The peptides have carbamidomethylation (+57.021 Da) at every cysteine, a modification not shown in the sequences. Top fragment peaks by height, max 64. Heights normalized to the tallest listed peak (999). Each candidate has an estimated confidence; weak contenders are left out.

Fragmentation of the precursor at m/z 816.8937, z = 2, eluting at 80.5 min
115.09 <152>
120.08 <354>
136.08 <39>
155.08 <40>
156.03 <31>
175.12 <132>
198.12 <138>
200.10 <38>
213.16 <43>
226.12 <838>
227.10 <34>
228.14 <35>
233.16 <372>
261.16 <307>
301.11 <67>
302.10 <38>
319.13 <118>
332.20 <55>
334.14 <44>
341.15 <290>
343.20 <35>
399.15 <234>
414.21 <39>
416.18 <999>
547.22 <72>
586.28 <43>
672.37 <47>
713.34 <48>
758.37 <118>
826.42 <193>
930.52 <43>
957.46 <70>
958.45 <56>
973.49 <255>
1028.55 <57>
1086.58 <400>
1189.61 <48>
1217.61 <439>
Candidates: {"LFAQATGHFLMPQDG": "secure, 99%"}
Modifications: none; Precursor mass error: -2.3 ppm; Explained intensity: 83%; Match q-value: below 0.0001; Species: Paracoccus denitrificans; Observed mass: 1631.773 Da
Fragment ions: Imm-F (120.08); int(PQ-CO) (198.12); int(AQ) (200.10); int(PQ) (226.12); a2 (233.16); b2 (261.16); y3-H2O (301.11); y3-NH3 (302.10); y3 (319.13); b3 (332.20); int(PQD) (341.15); y4-NH3 (399.15); y4 (416.18); y5 (547.22); b8 (826.42); b9 (973.49); b10 (1086.58); a11 (1189.61); b11 (1217.61)

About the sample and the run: Sample species: Paracoccus denitrificans PD1222. Recorded for this sample: strain: PD1222; material: cells; time: mid-exponential phase; extract: SDS lysate, tryptic peptides (SP3). For digestion, trypsin was used. Instrument of acquisition: Q Exactive.